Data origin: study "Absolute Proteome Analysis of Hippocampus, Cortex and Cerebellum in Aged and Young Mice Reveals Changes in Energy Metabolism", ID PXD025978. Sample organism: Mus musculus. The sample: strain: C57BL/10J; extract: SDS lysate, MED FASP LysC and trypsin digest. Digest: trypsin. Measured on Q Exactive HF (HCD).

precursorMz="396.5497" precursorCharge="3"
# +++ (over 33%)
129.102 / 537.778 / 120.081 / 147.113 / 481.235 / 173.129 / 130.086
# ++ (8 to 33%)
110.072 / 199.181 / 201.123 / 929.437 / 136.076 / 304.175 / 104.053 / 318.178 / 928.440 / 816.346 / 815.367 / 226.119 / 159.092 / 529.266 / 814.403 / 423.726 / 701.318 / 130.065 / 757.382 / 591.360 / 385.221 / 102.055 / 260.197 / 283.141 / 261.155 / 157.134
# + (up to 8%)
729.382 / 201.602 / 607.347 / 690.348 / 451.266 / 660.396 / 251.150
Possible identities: {"ILDRWWGNK": "99%"}
Modifications: none
Calculated mass: 1186.6247 Da
Cleavages seen: 6 of 8
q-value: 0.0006
Protein match: Membrane-associated phosphatidylinositol transfer protein 1 (Pitpnm1, O35954)
Stretches of unproven order: R4-W6
Ions assigned: 147.113 [y1], 261.155 [y2], 318.178 [y3], 423.726 [y6(2+)], 481.235 [y7(2+)], 537.778 [y8(2+)], 129.102 [y1-H2O], 130.086 [y1-NH3], 529.266 [y8-NH3(2+)], 199.181 [a2], 385.221 [int(LDR)], 159.092 [Imm-W]